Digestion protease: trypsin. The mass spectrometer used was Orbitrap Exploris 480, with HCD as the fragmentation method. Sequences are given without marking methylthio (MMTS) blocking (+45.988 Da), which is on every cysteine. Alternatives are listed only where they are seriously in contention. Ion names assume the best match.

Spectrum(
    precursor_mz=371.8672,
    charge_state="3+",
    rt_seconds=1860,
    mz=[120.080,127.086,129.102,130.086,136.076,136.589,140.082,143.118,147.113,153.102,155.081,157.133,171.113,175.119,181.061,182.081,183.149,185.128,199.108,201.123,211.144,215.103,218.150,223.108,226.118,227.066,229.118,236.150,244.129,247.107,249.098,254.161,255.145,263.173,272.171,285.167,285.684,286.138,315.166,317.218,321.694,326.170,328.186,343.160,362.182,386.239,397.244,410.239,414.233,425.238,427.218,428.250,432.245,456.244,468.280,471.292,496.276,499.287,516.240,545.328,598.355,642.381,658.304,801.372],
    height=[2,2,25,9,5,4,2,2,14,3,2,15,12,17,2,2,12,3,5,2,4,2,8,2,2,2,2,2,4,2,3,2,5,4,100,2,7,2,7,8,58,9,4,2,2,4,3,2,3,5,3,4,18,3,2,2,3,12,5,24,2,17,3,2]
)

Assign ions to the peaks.
175.119 is y1 +R; 272.171 is y2 +P; 136.589 is y2++; 516.240 is y4 +ED; 801.372 is y7 +DAV; 185.128 is b2 +AI; 428.250 is b4 +KD; 499.287 is b5 +A; 598.355 is b6 +V; 254.161 is y2-H2O; 255.145 is y2-NH3; 410.239 is b4-H2O; 157.133 is a2; 471.292 is a5; 286.138 is int DAV; 315.166 is int KDA; 414.233 is int KDAV

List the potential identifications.
1. AIKDAVEDPR: 0.99
Looks chimeric with: TPIDVAK/2 at m/z 372.22, with 147.113 is y1; 199.108 is b2; 218.150 is y2; 317.218 is y3; 427.218 is b4; 432.245 is y4; 545.328 is y5; 642.381 is y6